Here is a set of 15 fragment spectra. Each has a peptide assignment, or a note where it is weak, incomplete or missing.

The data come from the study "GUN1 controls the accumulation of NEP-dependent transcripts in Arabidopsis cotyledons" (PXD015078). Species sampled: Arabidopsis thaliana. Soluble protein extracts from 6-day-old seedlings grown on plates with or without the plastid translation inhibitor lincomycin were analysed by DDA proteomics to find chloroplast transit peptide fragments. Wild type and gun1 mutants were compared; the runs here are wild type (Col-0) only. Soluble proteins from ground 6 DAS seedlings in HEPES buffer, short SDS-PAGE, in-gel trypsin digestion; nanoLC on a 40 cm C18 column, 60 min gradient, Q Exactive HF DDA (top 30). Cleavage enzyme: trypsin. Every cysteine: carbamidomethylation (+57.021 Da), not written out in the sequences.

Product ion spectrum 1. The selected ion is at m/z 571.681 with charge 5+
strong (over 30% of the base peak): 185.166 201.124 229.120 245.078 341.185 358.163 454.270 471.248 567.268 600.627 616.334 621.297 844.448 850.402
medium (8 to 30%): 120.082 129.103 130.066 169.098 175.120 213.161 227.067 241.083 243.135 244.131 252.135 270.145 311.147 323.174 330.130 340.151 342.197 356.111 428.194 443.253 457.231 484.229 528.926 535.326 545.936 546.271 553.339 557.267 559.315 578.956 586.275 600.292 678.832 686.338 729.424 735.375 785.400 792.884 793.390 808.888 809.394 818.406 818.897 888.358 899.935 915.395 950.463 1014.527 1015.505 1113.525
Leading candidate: IDELVEEDLVDDLDKVVFM(ox)HGHDR (near certain, 99%)
PTMs: oxidation on M19 | Chemical formula: C123H192N32O44S | Bonds covered: 13 of 23 | Measured neutral mass: 2853.369 Da
Peak annotations: {"F immonium": 120.082, "y1": 175.120, "internal LV-CO": 185.166, "a2": 201.124, "internal LV": 213.161, "internal DE-H2O": 227.067, "b2": 229.120, "internal EL": 243.135, "internal DK": 244.131, "internal DE": 245.078, "y5++": 311.147, "internal VDD": 330.130, "b3-H2O": 340.151, "b3": 358.163, "a4": 443.253, "internal DELV": 457.231, "b4": 471.248, "y4": 484.229, "y13+++": 528.926, "y9++": 557.267, "y14+++": 567.268, "y15+++": 600.292, "y15+++ isotope": 600.627, "y11++": 678.832, "y12++": 735.375, "y13++": 792.884, "y13++ isotope": 793.390, "y14-CH4SO++": 818.406, "y14++": 850.402, "y15++": 899.935, "y7": 915.395, "y8-CH4SO": 950.463, "y9": 1113.525}

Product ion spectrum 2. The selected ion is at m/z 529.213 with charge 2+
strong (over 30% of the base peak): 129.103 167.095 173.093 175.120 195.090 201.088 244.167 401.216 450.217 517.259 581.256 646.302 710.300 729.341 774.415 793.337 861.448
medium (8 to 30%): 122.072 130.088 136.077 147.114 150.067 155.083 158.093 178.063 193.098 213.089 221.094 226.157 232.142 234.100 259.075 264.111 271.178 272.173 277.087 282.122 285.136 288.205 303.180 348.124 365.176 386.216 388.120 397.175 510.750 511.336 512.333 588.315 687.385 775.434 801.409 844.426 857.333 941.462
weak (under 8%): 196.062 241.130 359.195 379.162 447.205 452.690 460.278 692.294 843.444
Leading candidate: AEM(ox)EMM(ox)AGR (very likely, 95%)
PTMs: oxidation on M3 and oxidation on M6 | Chemical formula: C39H68N12O16S3 | Bonds covered: 7 of 8 | Measured neutral mass: 1056.411 Da
Peak annotations: {"y1-NH3": 158.093, "a2": 173.093, "y1": 175.120, "b2": 201.088, "y2": 232.142, "y3": 303.180, "b3": 348.124, "y4-CH4SO": 386.216, "y4": 450.217, "y5-CH4SO": 517.259, "y5": 581.256, "y6-CH4SO": 646.302, "y6-H2O": 692.294, "y6": 710.300, "y7-CH4SO": 793.337, "y7": 857.333}

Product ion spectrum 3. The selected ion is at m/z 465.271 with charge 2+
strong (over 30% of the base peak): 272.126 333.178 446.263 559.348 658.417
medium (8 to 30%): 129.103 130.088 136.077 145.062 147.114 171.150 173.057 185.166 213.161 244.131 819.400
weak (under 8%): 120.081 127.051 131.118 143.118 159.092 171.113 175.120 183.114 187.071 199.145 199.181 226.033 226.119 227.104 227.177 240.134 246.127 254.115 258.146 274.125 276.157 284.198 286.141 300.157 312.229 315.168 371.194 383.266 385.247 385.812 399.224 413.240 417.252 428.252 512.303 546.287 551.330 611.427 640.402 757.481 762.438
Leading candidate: DGVVLIGEK (near certain, 99%)
PTMs: none | Chemical formula: C41H72N10O14 | Bonds covered: 7 of 8 | Organism: Arabidopsis thaliana | Measured neutral mass: 928.527 Da
Peak annotations: {"y1-H2O": 129.103, "y1-NH3": 130.088, "internal IG-CO": 143.118, "a2": 145.062, "y1": 147.114, "internal IG": 171.113, "internal VV-CO": 171.150, "b2": 173.057, "internal VL-CO": 185.166, "internal GE": 187.071, "internal VV": 199.145, "internal LI-CO": 199.181, "internal VL": 213.161, "internal LI": 227.177, "a3": 244.131, "b3-H2O": 254.115, "y2-H2O": 258.146, "b3": 272.126, "y2": 276.157, "internal LIG": 284.198, "internal IGE": 300.157, "internal VVL": 312.229, "y3-H2O": 315.168, "y3": 333.178, "b4": 371.194, "internal VLIG": 383.266, "internal LIGE": 413.240, "y4-H2O": 428.252, "y4": 446.263, "y5": 559.348, "y6-H2O": 640.402, "y6": 658.417, "y7": 757.481}

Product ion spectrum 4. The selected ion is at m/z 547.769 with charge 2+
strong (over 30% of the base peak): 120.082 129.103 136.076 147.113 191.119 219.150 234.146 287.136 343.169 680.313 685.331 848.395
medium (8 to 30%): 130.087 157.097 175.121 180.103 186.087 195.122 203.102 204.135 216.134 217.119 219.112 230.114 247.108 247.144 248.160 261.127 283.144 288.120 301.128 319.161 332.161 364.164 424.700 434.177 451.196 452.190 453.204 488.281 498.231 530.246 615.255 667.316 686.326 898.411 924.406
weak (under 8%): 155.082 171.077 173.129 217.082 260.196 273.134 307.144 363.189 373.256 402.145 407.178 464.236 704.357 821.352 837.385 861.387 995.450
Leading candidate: VFYHGQESK (near certain, 99%)
PTMs: none | Chemical formula: C50H71N13O15 | Bonds covered: 6 of 8 | Measured neutral mass: 1093.523 Da
Peak annotations: {"F immonium": 120.082, "y1-H2O": 129.103, "y1-NH3": 130.087, "Y immonium": 136.076, "y1": 147.113, "internal GQ": 186.087, "y2-H2O": 216.134, "internal ES": 217.082, "y2-NH3": 217.119, "a2": 219.150, "y2": 234.146, "b2": 247.144, "internal YH-CO": 273.134, "internal YH": 301.128, "y6++": 343.169, "y3": 363.189, "y7++": 424.700, "internal HGQE": 452.190, "y8++": 498.231, "y6-H2O": 667.316, "y6": 685.331, "y7": 848.395, "b7": 861.387, "y8": 995.450}

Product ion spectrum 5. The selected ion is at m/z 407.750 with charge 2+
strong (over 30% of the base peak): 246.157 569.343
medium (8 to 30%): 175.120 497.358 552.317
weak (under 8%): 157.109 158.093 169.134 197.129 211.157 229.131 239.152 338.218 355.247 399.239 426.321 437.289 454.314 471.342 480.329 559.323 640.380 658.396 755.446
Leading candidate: RVVVDAR (near certain, 99%)
PTMs: none | Chemical formula: C34H63N13O10 | Bonds covered: 6 of 6 | Measured neutral mass: 813.485 Da
Peak annotations: {"y1-H2O": 157.109, "y1-NH3": 158.093, "y1": 175.120, "y2-NH3": 229.131, "b2-NH3": 239.152, "y2": 246.157, "b3-NH3": 338.218, "b3": 355.247, "parent-NH3++": 399.239, "a4": 426.321, "b4-NH3": 437.289, "b4": 454.314, "b5-NH3": 552.317, "y5": 559.323, "b5": 569.343, "b6": 640.380, "y6": 658.396}

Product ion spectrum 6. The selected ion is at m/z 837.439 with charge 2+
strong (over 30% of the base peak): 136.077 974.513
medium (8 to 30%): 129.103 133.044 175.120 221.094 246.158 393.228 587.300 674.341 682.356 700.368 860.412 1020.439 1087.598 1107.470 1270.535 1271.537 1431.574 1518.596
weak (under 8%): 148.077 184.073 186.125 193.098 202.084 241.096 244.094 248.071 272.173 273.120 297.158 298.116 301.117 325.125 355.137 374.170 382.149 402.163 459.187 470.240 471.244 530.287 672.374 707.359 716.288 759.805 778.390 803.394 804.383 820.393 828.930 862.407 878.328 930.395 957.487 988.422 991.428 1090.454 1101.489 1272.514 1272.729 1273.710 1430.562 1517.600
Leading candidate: ASNEGKLPVAGQYSPR (near certain, 99%)
PTMs: none | Chemical formula: C72H116N22O24 | Bonds covered: 9 of 15 | Measured neutral mass: 1672.863 Da
Peak annotations: {"Y immonium": 136.077, "y1": 175.120, "internal SN-H2O": 184.073, "internal GK": 186.125, "internal SN": 202.084, "internal NE": 244.094, "y2": 272.173, "b3": 273.120, "internal NEG": 301.117, "a4": 374.170, "b4": 402.163, "b5": 459.187, "a7": 672.374, "b7-H2O": 682.356, "b7": 700.368, "y6": 707.359, "y7": 778.390, "parent-NH3++": 828.930, "y9-NH3": 957.487, "y9": 974.513, "y10": 1087.598, "y12": 1272.729}

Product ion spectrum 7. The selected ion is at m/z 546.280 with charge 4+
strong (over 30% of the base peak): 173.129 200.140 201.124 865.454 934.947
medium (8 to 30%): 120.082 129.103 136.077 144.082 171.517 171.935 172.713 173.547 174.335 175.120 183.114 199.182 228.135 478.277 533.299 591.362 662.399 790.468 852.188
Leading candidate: LSLSSDQLNHCHQALGVFR (very likely, 90%)
PTMs: only the fixed ones | Chemical formula: C93H148N30O29S | Bonds covered: 7 of 18 | Measured neutral mass: 2181.091 Da
Peak annotations: {"F immonium": 120.082, "a2": 173.129, "y1": 175.120, "b2-H2O": 183.114, "internal LN-CO": 200.140, "b2": 201.124, "internal LN": 228.135, "y4": 478.277, "y5": 591.362, "y6": 662.399, "y7": 790.468, "y16++": 934.947}

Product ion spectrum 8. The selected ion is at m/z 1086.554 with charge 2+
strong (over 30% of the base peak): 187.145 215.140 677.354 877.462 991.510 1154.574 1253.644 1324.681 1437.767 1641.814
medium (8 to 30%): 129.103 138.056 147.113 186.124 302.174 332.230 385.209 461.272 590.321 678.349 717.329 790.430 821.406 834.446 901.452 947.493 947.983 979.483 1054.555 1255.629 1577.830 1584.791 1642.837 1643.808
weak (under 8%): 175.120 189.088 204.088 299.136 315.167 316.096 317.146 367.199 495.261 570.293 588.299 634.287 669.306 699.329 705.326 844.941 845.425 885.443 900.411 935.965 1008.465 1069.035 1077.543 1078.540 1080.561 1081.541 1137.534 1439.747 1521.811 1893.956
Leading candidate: TISTQGM(ox)LAVYNSLSEEGKK (near certain, 99%)
PTMs: oxidation on M7 | Chemical formula: C92H154N24O34S | Bonds covered: 17 of 19 | Organism: Arabidopsis thaliana | Measured neutral mass: 2171.093 Da
Peak annotations: {"y1-H2O": 129.103, "y1": 147.113, "internal GK": 186.124, "a2": 187.145, "internal ST": 189.088, "b2": 215.140, "internal STQ-H2O": 299.136, "b3": 302.174, "internal NSL": 315.167, "internal STQ": 317.146, "y3": 332.230, "b4-H2O": 385.209, "y4": 461.272, "b6-H2O": 570.293, "b6": 588.299, "y5": 590.321, "y6": 677.354, "b7-H2O": 717.329, "y7": 790.430, "y15++": 821.406, "y8": 877.462, "y16++": 885.443, "b9-H2O": 901.452, "y17++": 935.965, "y18++": 979.483, "y9": 991.510, "parent-CH4SO++": 1054.555, "parent-H2O++": 1077.543, "y10-NH3": 1137.534, "y10": 1154.574, "y11": 1253.644, "y12": 1324.681, "y13": 1437.767, "y15-CH4SO": 1577.830, "y14": 1584.791, "y15": 1641.814, "y18-CH4SO": 1893.956}

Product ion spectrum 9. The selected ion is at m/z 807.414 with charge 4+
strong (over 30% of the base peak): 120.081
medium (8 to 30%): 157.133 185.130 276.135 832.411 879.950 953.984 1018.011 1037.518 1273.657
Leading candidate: AIQPFGAFVDFGAFTDGLVHVSQLSDNFVK (toss-up, 60%)
Measured neutral mass: 3225.627 Da
Peak annotations: {"F immonium": 120.081, "a2": 157.133, "b2": 185.130, "internal FGA": 276.135, "y16++": 879.950, "y9": 1037.518, "y11": 1273.657}

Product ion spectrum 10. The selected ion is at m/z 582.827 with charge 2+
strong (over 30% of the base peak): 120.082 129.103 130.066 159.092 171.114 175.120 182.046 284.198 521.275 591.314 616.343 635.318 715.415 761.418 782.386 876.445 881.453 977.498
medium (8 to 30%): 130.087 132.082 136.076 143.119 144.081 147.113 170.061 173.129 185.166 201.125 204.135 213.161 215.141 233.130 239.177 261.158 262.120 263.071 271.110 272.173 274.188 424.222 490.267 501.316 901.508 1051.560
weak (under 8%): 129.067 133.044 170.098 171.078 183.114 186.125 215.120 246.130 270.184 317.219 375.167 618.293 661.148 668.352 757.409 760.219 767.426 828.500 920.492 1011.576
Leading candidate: IGLVFNPYGGK (near certain, 99%)
PTMs: none | Chemical formula: C56H85N13O14 | Bonds covered: 10 of 10 | Measured neutral mass: 1163.639 Da
Peak annotations: {"F immonium": 120.082, "y1-H2O": 129.103, "y1-NH3": 130.087, "Y immonium": 136.076, "a2": 143.119, "y1": 147.113, "b2": 171.114, "internal LV-CO": 185.166, "y2-H2O": 186.125, "y2": 204.135, "internal LV": 213.161, "y3": 261.158, "internal FN": 262.120, "internal GLV": 270.184, "b3": 284.198, "internal NPY": 375.167, "y4": 424.222, "y5": 521.275, "y6-NH3": 618.293, "y6": 635.318, "y7": 782.386, "y8": 881.453, "y10": 1051.560}

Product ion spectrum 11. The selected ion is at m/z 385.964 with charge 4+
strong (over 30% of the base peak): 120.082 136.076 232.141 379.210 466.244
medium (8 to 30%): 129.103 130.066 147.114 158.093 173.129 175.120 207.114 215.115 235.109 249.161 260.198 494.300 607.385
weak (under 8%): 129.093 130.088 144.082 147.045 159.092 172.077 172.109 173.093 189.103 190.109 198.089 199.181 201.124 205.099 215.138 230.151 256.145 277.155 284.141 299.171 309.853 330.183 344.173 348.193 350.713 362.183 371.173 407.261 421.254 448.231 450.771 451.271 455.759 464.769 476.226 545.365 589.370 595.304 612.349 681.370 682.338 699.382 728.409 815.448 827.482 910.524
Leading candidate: TKKPWSLSFSFGR (near certain, 99%)
PTMs: none | Chemical formula: C73H109N19O18 | Bonds covered: 8 of 12 | Measured neutral mass: 1539.827 Da
Peak annotations: {"F immonium": 120.082, "y1-NH3": 158.093, "W immonium": 159.092, "internal SL-CO": 173.129, "y1": 175.120, "y3++": 190.109, "internal SL": 201.124, "internal FG": 205.099, "internal SF-CO": 207.114, "y2-NH3": 215.115, "b2": 230.151, "y2": 232.141, "internal SF": 235.109, "internal PW-CO": 256.145, "internal PW": 284.141, "internal LSF-H2O": 330.183, "internal LSF": 348.193, "y3-NH3": 362.183, "internal PWS": 371.173, "y3": 379.210, "b7++": 421.254, "y4-H2O": 448.231, "b8-H2O++": 455.759, "b8++": 464.769, "y4": 466.244, "y5-H2O": 595.304, "y6-H2O": 682.338, "b6": 728.409, "b8-H2O": 910.524}

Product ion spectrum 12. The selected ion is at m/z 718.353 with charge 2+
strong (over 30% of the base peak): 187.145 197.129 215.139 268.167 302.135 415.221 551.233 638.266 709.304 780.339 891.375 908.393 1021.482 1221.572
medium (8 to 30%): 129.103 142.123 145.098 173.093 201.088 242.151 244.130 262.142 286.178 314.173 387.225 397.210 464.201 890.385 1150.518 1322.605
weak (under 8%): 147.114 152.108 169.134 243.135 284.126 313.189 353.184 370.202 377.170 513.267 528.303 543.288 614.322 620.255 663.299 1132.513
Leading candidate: LTANDLFHEM(ox)TK (very likely, 90%)
PTMs: oxidation on M10 | Chemical formula: C62H98N16O21S | Bonds covered: 4 of 11 | Measured neutral mass: 1434.691 Da
Peak annotations: {"y1-H2O": 129.103, "y1": 147.114, "a2": 187.145, "b2-H2O": 197.129, "b2": 215.139, "b3-H2O": 268.167, "b3": 286.178, "y9-H2O": 1132.513, "y9": 1150.518, "y10": 1221.572, "y11": 1322.605}

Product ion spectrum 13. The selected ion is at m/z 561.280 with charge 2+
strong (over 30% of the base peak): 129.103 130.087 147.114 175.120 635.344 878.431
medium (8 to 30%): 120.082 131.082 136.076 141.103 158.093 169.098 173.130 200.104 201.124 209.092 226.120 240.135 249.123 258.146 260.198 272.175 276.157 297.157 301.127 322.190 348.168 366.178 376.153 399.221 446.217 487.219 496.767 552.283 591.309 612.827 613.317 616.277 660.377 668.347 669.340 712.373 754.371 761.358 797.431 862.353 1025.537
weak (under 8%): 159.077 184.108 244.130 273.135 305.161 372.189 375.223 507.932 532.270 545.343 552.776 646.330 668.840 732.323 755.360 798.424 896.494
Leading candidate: DKGADPYDLK (near certain, 99%)
PTMs: none | Chemical formula: C49H76N12O18 | Bonds covered: 6 of 9 | Measured neutral mass: 1120.545 Da
Peak annotations: {"y1-H2O": 129.103, "y1-NH3": 130.087, "Y immonium": 136.076, "y1": 147.114, "b2-H2O": 226.120, "b2": 244.130, "y2": 260.198, "b4": 372.189, "y3": 375.223, "internal DPY": 376.153, "b5": 487.219, "y5": 635.344, "b8": 862.353, "y8": 878.431}

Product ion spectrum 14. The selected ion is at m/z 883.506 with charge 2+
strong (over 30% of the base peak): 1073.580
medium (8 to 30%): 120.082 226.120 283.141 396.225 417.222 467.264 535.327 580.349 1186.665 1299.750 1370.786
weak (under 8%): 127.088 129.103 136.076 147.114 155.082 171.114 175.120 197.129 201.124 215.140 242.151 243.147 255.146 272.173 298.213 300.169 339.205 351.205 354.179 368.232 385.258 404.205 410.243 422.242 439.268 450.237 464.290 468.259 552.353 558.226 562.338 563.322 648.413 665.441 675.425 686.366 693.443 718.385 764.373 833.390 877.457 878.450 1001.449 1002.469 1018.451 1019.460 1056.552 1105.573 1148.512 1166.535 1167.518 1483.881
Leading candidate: GPQLALLPVLAFEGANR (near certain, 99%)
PTMs: none | Chemical formula: C81H132N22O22 | Bonds covered: 10 of 16 | Measured neutral mass: 1764.997 Da
Peak annotations: {"F immonium": 120.082, "a2": 127.088, "b2": 155.082, "y1": 175.120, "internal PV": 197.129, "internal PQ": 226.120, "internal QL": 242.151, "a3": 255.146, "b3": 283.141, "internal LAL": 298.213, "internal PQL": 339.205, "a4": 368.232, "b4": 396.225, "internal PQLA": 410.243, "y4": 417.222, "a5": 439.268, "b5-NH3": 450.237, "b5": 467.264, "a6": 552.353, "b6-H2O": 562.338, "b6-NH3": 563.322, "b6": 580.349, "b7-H2O": 675.425, "y7": 764.373, "y8": 877.457, "y10-NH3": 1056.552, "y10": 1073.580, "y11": 1186.665, "y12": 1299.750, "y13": 1370.786, "y14": 1483.881}

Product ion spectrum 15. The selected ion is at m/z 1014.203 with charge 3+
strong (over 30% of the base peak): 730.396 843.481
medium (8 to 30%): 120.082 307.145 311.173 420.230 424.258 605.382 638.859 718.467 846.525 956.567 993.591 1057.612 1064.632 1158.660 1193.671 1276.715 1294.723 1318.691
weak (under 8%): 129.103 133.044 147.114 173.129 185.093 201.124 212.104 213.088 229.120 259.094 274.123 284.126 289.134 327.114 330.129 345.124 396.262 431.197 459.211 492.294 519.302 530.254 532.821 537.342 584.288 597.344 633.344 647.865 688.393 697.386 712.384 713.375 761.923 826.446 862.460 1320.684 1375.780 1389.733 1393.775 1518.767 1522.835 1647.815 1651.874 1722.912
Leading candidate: ALGLHLLQFAETVEEACTTLLPNVLCK (near certain, 99%)
PTMs: only the fixed ones | Chemical formula: C135H222N34O41S2 | Bonds covered: 22 of 26 | Measured neutral mass: 3039.587 Da
Peak annotations: {"F immonium": 120.082, "y1-H2O": 129.103, "C(cam) immonium": 133.044, "y1": 147.114, "internal TV-CO": 173.129, "internal TV": 201.124, "internal PN": 212.104, "internal VE": 229.120, "internal EE": 259.094, "internal LC": 274.123, "y2-H2O": 289.134, "y2": 307.145, "internal PNV": 311.173, "internal EEA": 330.129, "y3": 420.230, "internal LPNV": 424.258, "internal ETVE": 459.211, "b5": 492.294, "y4": 519.302, "b10++": 532.821, "internal PNVLC": 584.288, "b11++": 597.344, "b6": 605.382, "y5": 633.344, "b12-H2O++": 638.859, "b12++": 647.865, "b13-H2O++": 688.393, "y6-NH3": 713.375, "b7": 718.467, "y6": 730.396, "b14++": 761.923, "b15++": 826.446, "y7": 843.481, "b8": 846.525, "y8": 956.567, "b9": 993.591, "y9": 1057.612, "b10": 1064.632, "y10": 1158.660, "b11": 1193.671, "b12-H2O": 1276.715, "b12": 1294.723, "y11": 1318.691, "b13-H2O": 1375.780, "y12": 1389.733, "b13": 1393.775, "y13": 1518.767, "b14": 1522.835, "y14": 1647.815, "b15": 1651.874, "b16": 1722.912}